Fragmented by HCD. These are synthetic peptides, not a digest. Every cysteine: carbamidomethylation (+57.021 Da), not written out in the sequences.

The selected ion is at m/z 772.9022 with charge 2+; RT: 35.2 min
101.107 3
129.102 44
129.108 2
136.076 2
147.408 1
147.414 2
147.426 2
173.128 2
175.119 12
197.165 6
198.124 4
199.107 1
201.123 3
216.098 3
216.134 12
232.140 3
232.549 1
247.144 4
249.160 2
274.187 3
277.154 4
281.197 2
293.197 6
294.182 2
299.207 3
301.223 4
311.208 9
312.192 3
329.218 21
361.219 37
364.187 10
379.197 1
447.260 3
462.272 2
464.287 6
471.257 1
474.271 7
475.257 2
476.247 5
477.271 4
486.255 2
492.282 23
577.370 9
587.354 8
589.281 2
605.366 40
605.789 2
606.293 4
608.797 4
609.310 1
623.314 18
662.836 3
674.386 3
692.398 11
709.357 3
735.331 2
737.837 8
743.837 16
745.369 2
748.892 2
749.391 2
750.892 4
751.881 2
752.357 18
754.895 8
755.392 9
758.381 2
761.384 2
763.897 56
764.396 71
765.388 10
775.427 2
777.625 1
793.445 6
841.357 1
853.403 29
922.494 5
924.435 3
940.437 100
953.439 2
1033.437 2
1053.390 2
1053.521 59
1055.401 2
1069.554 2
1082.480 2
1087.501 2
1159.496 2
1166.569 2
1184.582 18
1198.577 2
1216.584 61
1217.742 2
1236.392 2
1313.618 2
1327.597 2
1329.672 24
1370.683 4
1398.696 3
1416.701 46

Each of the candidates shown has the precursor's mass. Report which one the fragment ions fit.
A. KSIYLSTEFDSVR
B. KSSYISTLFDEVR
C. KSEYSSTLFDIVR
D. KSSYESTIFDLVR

A, peptide KSIYLSTEFDSVR. In terms of matched b and y ions, the counts are 23 for A, 6 for B, 6 for C and 6 for D.

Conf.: confident
Peaks accounted for:
- y1, 175.119
- y2, 274.187
- y3, 361.219
- y4, 476.247
- y5, 623.314
- y6, 752.357
- y7, 853.403
- y8, 940.437
- y9, 1053.521
- y10, 1216.584
- y10++, 608.797
- y11, 1329.672
- y12, 1416.701
- b2, 216.134
- b3, 329.218
- b4, 492.282
- b5, 605.366
- b6, 692.398
- b7, 793.445
- b8, 922.494
- b9, 1069.554
- b10, 1184.582
- b12, 1370.683
- y5-NH3, 606.293
- y6-NH3, 735.331
- y10-H2O, 1198.577
- y12-H2O, 1398.696
- b2-H2O, 198.124
- b2-NH3, 199.107
- b3-H2O, 311.208
- b3-NH3, 312.192
- b4-H2O, 474.271
- b4-NH3, 475.257
- b5-H2O, 587.354
- b6-H2O, 674.386
- b7-H2O, 775.427
- b10-H2O, 1166.569
- a1, 101.107
- a3, 301.223
- a4, 464.287
- a5, 577.370
- p-H2O++, 763.897
- p-NH3++, 764.396
- int. SI-CO, 173.128
- int. SI, 201.123
- int. IY-CO, 249.160
- int. IY, 277.154
- int. SIY, 364.187
- int. SIYL, 477.271
- imm. Y, 136.076